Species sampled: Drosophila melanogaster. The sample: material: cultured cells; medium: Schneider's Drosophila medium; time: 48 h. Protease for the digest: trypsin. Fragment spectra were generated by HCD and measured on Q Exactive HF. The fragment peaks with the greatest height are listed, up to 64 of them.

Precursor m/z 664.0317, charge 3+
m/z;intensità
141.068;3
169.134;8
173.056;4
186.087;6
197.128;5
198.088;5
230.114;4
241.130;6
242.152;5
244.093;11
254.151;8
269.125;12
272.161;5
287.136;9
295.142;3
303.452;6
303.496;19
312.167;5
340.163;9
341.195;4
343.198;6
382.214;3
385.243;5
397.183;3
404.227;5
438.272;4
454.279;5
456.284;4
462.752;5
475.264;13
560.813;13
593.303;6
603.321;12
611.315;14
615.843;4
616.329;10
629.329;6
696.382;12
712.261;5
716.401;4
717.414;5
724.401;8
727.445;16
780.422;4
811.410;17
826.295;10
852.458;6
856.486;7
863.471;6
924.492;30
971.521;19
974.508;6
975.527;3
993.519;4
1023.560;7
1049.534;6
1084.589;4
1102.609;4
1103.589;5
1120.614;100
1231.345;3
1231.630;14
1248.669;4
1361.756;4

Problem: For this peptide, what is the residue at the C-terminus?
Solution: That is lysine (K).

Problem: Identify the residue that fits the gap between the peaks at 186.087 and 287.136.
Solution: Taking the difference yields 101.049, in agreement with threonine (T), residue mass 101.048.

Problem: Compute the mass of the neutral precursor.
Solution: Evaluating 3 × (m/z − 1.00728) gives 1989.073 Da.

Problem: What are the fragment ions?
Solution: 341.195 (y3), 454.279 (y4), 696.382 (y6), 811.410 (y7), 924.492 (y8), 462.752 (y8^2), 1023.560 (y9), 1120.614 (y10), 560.813 (y10^2), 1248.669 (y11), 1361.756 (y12), 186.087 (b3), 287.136 (b4), 629.329 (b8), 1102.609 (y10-18), 1103.589 (y10-17), 615.843 (y11-18^2), 616.329 (y11-17^2), 269.125 (b4-18), 340.163 (b5-18), 397.183 (b6-18), 611.315 (b8-18), 724.401 (b9-18), 852.458 (b10-18), 169.134 (int. PV-28), 197.128 (int. PV), 230.114 (int. GTA), 242.152 (int. LQ), 254.151 (int. GTL-18), 272.161 (int. GTL), 343.198 (int. AGTL), 385.243 (int. GTLL), 438.272 (int. LQPV), 456.284 (int. TLLQ)

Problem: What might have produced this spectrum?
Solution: AGGTAGTLLQPVLDNQIGHK, secure, 99%

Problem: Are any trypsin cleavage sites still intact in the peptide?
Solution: Zero.

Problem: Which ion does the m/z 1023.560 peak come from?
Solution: The peak at m/z 1023.560 is the ion y9, which here means the last 9 residues (VLDNQIGHK), charge 1+.

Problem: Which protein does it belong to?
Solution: Proteasome subunit beta type-1 (Prosbeta6, P40304), residues 157 to 176.